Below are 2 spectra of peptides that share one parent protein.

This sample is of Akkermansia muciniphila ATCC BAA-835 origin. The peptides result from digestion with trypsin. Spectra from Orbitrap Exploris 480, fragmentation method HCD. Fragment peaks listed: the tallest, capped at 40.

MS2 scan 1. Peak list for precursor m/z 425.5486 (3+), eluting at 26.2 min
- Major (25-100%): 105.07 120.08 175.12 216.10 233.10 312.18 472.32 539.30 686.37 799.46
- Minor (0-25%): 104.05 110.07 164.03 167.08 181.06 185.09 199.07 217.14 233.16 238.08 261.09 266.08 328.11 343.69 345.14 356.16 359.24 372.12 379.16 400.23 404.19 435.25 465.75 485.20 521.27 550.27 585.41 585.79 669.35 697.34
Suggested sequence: SQEMLFNIHR [99%]
Labelled peaks:
686.37: y5
539.30: y4
120.08: imm(F)
799.46: y6
312.18: y2
216.10: b2
175.12: y1
233.10: int EM-CO
343.69: y5²⁺
261.09: int EM
400.23: y6²⁺
104.05: imm(M)
521.27: y8-H2O²⁺
345.14: b3
669.35: y5-NH3
465.75: y7²⁺
199.07: b2-NH3
585.79: y9-NH3²⁺
110.07: imm(H)
328.11: b3-NH3

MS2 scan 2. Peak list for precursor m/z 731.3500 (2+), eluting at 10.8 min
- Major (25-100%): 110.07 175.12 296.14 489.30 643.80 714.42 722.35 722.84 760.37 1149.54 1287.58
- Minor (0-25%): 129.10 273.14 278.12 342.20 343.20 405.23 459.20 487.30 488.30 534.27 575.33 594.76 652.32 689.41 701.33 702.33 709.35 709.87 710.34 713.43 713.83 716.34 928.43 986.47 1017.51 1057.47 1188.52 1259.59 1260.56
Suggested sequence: SAHYSRPEEMVR [99%]
Labelled peaks:
722.84: precursor-NH3²⁺
175.12: y1
722.35: precursor-H2O²⁺
760.37: y6
296.14: b3
1287.58: b11
643.80: y10-NH3²⁺
110.07: imm(H)
1149.54: y9-NH3
986.47: y8-NH3
405.23: y3
1057.47: b9
534.27: y4
928.43: b8
702.33: b6
1259.59: a11
652.32: y10²⁺
459.20: b4
594.76: b10²⁺
1188.52: b10
278.12: b3-H2O

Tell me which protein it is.
Beta-lactamase domain protein (Amuc_1883, B2UN86).

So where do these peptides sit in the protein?
SAHYSRPEEMVR (212-223), SQEMLFNIHR (248-257).

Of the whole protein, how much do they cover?
22 of 456 residues, which is 5%.